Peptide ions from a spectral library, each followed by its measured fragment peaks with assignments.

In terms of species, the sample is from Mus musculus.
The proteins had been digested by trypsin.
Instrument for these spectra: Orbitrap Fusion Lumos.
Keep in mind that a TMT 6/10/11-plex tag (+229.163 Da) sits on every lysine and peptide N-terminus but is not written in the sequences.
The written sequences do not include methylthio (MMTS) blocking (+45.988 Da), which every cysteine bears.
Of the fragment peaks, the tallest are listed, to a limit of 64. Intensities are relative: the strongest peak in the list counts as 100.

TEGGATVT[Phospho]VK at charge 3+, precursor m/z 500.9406
155.081	1	?
155.118	3	?
173.128	5	?
176.160	1	?
178.326	2	?
183.113	9	?
230.170	20	tag ion
238.176	3	y2++
248.181	2	?
254.186	2	?
273.213	2	?
279.694	2	y3-H3PO4++
284.160	5	?
317.202	3	?
329.228	6	y4-H3PO4++
331.218	3	b1
342.236	2	?
344.213	3	?
350.695	5	?
359.249	2	y1-NH3
364.692	5	?
373.698	6	?
375.273	2	?
376.276	100	y1
379.752	2	y5-H3PO4++
386.260	1	?
400.229	17	?
429.266	2	?
432.229	3	?
445.297	3	?
451.297	5	?
451.799	19	?
455.745	5	y6-NH3++
457.297	3	?
460.260	5	b2
462.278	6	?
464.752	2	?
468.282	3	prec-H3PO4+++
473.292	6	?
475.344	23	y2
491.282	4	?
517.282	6	b3
526.318	3	?
527.322	3	?
546.308	3	a4
556.293	2	b4-H2O
558.381	41	y3-H3PO4
574.303	28	b4
586.376	12	?
588.283	2	?
617.345	16	a5
627.329	2	b5-H2O
645.340	46	b5
656.359	2	y3
657.449	9	y4-H3PO4
702.362	9	?
718.393	7	a6
728.377	20	b6-H2O
746.388	40	b6
758.496	2	y5-H3PO4
827.445	2	b7-H2O
845.455	4	b7
910.482	2	y6-NH3
928.492	24	b8-H3PO4
P(correct): 99%

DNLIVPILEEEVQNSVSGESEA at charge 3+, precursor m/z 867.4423
102.055	6	imm(E)
120.081	5	?
145.061	2	internal-SG
171.076	3	?
178.324	10	?
183.149	11	internal-PI-CO
187.071	3	internal-GE
189.087	9	internal-ES-CO
199.071	6	internal-ES-H2O
201.087	13	y2-H2O
211.144	9	internal-PI
213.087	2	?
215.139	2	internal-LE-CO
217.082	16	internal-ES
226.082	2	?
228.134	3	internal-NL
229.118	2	internal-EV
230.170	7	tag ion
241.082	6	internal-EE-H2O
243.109	2	internal-QN
243.134	6	internal-LE
256.093	3	internal-SGE-H2O
259.092	7	internal-EE
274.103	4	internal-SGE
288.119	3	y3-H2O
295.104	2	?
301.151	2	internal-NSV
306.130	4	y3
312.130	3	?
324.228	6	internal-PIL
342.129	2	?
343.208	3	?
345.197	2	b1
367.161	2	?
370.124	2	internal-EEE-H2O
372.177	4	internal-LEE
376.276	5	?
385.135	2	?
388.135	3	internal-EEE
392.742	5	?
411.198	2	?
441.268	5	?
453.271	10	internal-PILE
459.240	7	b2
472.167	3	?
497.810	2	?
501.219	3	internal-LEEE
544.329	9	a3
554.352	2	?
572.324	35	b3
582.313	7	internal-PILEE
657.413	6	a4
685.408	64	b4
711.356	9	internal-PILEEE
756.482	4	a5
783.473	3	?
784.476	100	b5
810.424	4	?
881.529	3	b6
966.618	2	a7
994.612	19	b7
1107.696	7	b8
1236.736	4	b9
1494.823	2	b11
P(correct): 99%

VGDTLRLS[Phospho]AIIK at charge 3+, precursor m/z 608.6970
120.081	1	?
230.170	6	tag ion
301.244	1	a1
329.239	2	b1
376.276	5	y1
436.264	6	b6++
489.360	7	y2
492.806	1	b7++
501.287	7	b3
527.316	8	b8-H3PO4++
540.324	2	?
548.838	2	?
554.322	1	?
561.364	1	?
562.835	3	b9-H3PO4++
570.035	5	?
575.704	2	?
576.038	100	prec-H3PO4+++
582.041	18	?
602.335	3	b4
602.444	3	y3
605.380	2	?
613.413	8	y9-H3PO4++
619.377	1	b10-H3PO4++
622.419	1	?
673.336	2	?
673.481	4	y4
675.919	1	b11-H3PO4++
684.925	2	?
699.438	3	y11-H3PO4++
715.419	1	b5
742.503	3	y5-H3PO4
748.972	2	?
776.481	1	?
777.485	2	?
784.490	3	?
784.990	8	?
785.995	11	?
793.995	1	?
795.000	2	?
795.500	2	?
854.493	2	b6-NH3
855.587	2	y6-H3PO4
P(correct): 99%

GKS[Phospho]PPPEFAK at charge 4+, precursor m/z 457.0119
110.071	4	?
120.081	57	imm(F)
170.081	4	?
175.119	5	?
176.160	4	?
178.327	4	?
191.118	4	?
195.113	3	internal-PP
227.103	6	internal-PE
230.170	57	tag ion
248.181	5	?
261.514	61	?
287.192	8	b1
293.865	12	?
301.207	3	?
308.731	14	?
313.243	3	?
315.259	5	?
322.728	5	b2++
324.155	6	internal-PPE
329.239	4	?
343.241	7	?
343.254	9	?
344.213	23	?
357.239	69	b3-H3PO4++
366.244	9	?
372.281	7	?
376.276	61	y1
383.771	100	?
386.260	8	?
391.768	9	?
393.213	3	?
400.276	13	?
405.765	32	b4-H3PO4++
406.227	11	b3++
408.246	9	?
413.307	3	?
414.771	5	?
421.208	8	internal-PPPE
429.302	35	y2-H2O
432.297	3	?
440.294	17	?
447.313	68	y2
454.292	13	b5-H3PO4++
454.321	6	?
454.656	7	?
454.754	4	b4++
463.297	3	?
489.282	3	?
503.281	3	b5++
541.320	4	?
553.342	10	?
562.347	3	?
567.339	19	b7-H3PO4++
576.344	4	?
576.846	5	?
594.381	39	y3
616.327	6	b7++
628.351	3	?
705.413	12	y4-H2O
713.470	21	b3-H3PO4
723.423	7	y4
784.455	3	?
820.476	4	y5
P(correct): 99%